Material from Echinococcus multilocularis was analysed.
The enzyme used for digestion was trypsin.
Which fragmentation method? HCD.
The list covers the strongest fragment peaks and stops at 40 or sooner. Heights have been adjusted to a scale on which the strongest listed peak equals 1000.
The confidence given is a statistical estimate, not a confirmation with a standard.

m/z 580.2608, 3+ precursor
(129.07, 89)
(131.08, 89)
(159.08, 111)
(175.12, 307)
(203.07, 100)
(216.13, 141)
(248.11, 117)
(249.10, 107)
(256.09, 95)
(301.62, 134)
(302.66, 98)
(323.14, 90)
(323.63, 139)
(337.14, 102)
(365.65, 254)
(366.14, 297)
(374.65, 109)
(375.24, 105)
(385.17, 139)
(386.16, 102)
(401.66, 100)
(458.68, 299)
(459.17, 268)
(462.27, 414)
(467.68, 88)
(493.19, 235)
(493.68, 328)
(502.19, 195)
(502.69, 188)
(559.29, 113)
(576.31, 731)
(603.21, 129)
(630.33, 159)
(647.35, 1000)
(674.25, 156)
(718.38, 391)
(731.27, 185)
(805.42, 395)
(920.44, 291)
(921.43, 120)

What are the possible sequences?
- QHHC(cam)GAGADSAANSSLR (very strong)

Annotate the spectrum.
175.12: y1+
375.24: y3+
462.27: y4+
576.31: y5+
647.35: y6+
718.38: y7+
805.42: y8+
920.44: y9+
374.65: b7++
467.68: b9++
559.29: y5-NH3+
630.33: y6-NH3+
248.11: b2-H2O+
249.10: b2-NH3+
385.17: b3-H2O+
386.16: b3-NH3+
603.21: b5-NH3+
301.62: b5-H2O++
674.25: b6-NH3+
337.14: b6-H2O++
731.27: b7-NH3+
365.65: b7-H2O++
366.14: b7-NH3++
401.66: b8-NH3++
458.68: b9-H2O++
459.17: b9-NH3++
502.19: b10-H2O++
502.69: b10-NH3++
129.07: GA internal
131.08: SA-CO internal
159.08: SA internal
203.07: DS internal